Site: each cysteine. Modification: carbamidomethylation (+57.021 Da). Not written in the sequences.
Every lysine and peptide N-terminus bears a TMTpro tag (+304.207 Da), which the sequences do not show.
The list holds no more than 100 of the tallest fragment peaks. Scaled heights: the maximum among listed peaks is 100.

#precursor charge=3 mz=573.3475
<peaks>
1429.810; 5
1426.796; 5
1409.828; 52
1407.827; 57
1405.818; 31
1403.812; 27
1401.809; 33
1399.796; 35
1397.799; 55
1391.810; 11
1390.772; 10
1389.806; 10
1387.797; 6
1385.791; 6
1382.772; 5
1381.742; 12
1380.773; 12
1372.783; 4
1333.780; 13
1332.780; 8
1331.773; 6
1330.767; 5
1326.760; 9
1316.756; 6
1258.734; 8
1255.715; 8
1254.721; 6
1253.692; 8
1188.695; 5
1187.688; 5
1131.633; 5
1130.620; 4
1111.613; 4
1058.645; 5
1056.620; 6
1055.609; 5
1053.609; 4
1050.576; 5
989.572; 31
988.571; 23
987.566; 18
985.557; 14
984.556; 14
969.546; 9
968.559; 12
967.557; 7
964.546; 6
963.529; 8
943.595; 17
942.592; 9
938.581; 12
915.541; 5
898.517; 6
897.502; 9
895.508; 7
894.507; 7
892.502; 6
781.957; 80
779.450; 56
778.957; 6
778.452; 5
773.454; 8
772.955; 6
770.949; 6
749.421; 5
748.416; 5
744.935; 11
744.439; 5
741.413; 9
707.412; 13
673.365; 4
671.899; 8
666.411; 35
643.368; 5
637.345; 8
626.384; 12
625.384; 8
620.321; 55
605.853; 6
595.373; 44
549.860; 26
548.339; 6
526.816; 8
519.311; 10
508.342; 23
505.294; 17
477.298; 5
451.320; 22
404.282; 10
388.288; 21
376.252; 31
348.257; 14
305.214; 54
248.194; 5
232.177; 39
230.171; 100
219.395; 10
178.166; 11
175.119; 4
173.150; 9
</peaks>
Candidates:
  AEDKASGK, probability 0.99
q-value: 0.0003; Observed mass: 1717.021 Da
Marked peaks:
ion	m/z
y1	451.320
y2	508.342
y3	595.373
y4	666.411
y5²⁺	549.860
y7²⁺	671.899
b1	376.252
b2	505.294
b3	620.321
b4²⁺	526.816
b6²⁺	605.853
a1	348.257
a2	477.298
whole tag	305.214

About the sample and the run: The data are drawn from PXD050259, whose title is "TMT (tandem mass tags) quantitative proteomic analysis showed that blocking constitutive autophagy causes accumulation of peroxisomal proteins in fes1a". The material is from Arabidopsis thaliana. Conditions of this sample: material: seedlings; medium: MS solid medium. Protease: trypsin. The measurements used Q Exactive HF as the mass spectrometer and HCD for fragmentation.